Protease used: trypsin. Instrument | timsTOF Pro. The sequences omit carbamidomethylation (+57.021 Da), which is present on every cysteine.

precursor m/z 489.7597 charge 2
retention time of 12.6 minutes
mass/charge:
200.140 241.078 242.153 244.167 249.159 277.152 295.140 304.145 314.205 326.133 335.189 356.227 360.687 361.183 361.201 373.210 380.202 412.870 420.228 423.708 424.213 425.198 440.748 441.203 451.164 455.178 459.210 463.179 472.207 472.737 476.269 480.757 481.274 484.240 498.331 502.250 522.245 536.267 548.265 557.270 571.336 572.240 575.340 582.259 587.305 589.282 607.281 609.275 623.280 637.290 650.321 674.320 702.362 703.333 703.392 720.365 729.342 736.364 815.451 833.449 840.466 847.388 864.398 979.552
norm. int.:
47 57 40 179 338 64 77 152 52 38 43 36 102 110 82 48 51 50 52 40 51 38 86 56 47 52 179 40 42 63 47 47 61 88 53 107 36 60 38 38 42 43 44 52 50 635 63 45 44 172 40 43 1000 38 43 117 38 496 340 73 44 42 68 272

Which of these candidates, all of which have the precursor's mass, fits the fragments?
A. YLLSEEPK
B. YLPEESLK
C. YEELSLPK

Result: A, YLLSEEPK. b and y ions matched in the spectrum: 8 for A, 4 for B and 2 for C.

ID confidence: 99%
Fragment assignments:
244.167 y2
373.210 y3
502.250 y4
589.282 y5
295.140 y5++
702.362 y6
815.451 y7
277.152 b2
484.240 y4-H2O
249.159 a2
480.757 prec-H2O++
314.205 int. LLS
459.210 int. LSEE